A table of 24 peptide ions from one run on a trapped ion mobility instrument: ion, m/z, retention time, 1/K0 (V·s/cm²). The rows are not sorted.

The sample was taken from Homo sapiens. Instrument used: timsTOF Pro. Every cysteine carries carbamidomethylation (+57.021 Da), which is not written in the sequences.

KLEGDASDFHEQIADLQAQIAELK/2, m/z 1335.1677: 82.1 min, 1/K0 1.356
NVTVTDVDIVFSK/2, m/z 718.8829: 70.2 min, 1/K0 1.003
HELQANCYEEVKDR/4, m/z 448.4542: 26.2 min, 1/K0 0.795
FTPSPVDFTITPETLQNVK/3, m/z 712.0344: 84.7 min, 1/K0 0.959
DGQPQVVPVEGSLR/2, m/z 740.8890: 51.7 min, 1/K0 1.002
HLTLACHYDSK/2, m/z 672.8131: 22.5 min, 1/K0 0.959
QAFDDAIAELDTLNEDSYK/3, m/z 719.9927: 85.3 min, 1/K0 0.973
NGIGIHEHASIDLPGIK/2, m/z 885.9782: 53.1 min, 1/K0 1.137
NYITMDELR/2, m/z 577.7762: 52.4 min, 1/K0 0.910
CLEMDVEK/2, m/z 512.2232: 34.7 min, 1/K0 0.888
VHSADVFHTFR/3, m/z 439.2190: 36.2 min, 1/K0 0.792
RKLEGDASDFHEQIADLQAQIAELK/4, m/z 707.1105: 75.4 min, 1/K0 0.957
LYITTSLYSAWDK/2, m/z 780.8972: 76.9 min, 1/K0 1.069
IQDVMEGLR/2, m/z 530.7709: 47.2 min, 1/K0 0.863
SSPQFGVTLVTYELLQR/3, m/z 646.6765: 93.5 min, 1/K0 0.947
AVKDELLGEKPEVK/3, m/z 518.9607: 36.1 min, 1/K0 0.887
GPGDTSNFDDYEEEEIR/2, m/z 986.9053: 52.8 min, 1/K0 1.127
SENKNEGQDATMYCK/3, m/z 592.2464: 18.8 min, 1/K0 0.806
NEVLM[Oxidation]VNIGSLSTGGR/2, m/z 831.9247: 66.2 min, 1/K0 1.059
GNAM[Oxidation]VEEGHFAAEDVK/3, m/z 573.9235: 33.3 min, 1/K0 0.858
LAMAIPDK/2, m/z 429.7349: 42.8 min, 1/K0 0.770
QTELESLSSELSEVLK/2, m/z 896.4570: 97.3 min, 1/K0 1.121
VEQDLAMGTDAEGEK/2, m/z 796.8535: 36.7 min, 1/K0 1.047
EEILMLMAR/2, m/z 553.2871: 69.9 min, 1/K0 0.891